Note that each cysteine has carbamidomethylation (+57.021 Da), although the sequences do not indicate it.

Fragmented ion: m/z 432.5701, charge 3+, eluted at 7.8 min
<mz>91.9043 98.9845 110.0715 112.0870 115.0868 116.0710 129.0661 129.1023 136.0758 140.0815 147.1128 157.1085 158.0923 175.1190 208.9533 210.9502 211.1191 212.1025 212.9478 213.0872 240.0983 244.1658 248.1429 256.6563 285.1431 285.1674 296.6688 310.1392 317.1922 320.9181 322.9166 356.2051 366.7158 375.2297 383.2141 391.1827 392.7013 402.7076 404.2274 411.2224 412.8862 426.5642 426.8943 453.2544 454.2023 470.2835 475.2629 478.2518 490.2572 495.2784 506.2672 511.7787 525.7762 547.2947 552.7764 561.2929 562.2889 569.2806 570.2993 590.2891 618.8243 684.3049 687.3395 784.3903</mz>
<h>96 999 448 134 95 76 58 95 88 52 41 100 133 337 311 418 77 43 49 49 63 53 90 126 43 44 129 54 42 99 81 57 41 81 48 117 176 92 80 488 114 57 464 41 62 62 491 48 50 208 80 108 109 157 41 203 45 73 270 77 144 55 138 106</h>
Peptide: RQARPPDASAAR, firm, 99%
Elemental formula: C52H90N22O17; Error: +2.3 ppm; Precursor neutral mass: 1294.688 Da; Residues the ladder does not order: none
Interpreted peaks: 112.0870 [imm(R-NH3)], 157.1085 [y1-H2O], 158.0923 [y1-NH3], 175.1190 [y1], 213.0872 [internal PD], 248.1429 [b4-NH3++], 256.6563 [b4++], 285.1674 [b2], 296.6688 [b5-NH3++], 310.1392 [internal PPD], 317.1922 [y3], 356.2051 [b3], 392.7013 [y8++], 402.7076 [b7-NH3++], 404.2274 [y4], 411.2224 [b7++], 426.5642 [precursor-H2O+++], 426.8943 [precursor-NH3+++], 453.2544 [internal QARP], 475.2629 [y5], 490.2572 [b9++], 495.2784 [b4-NH3], 506.2672 [y10++], 525.7762 [b10++], 552.7764 [b11-NH3++], 561.2929 [b11++], 570.2993 [y11++], 590.2891 [y6], 687.3395 [y7], 784.3903 [y8]

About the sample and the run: This sample is of Homo sapiens origin. Enzymatic digestion was performed using trypsin. Fragmentation: HCD.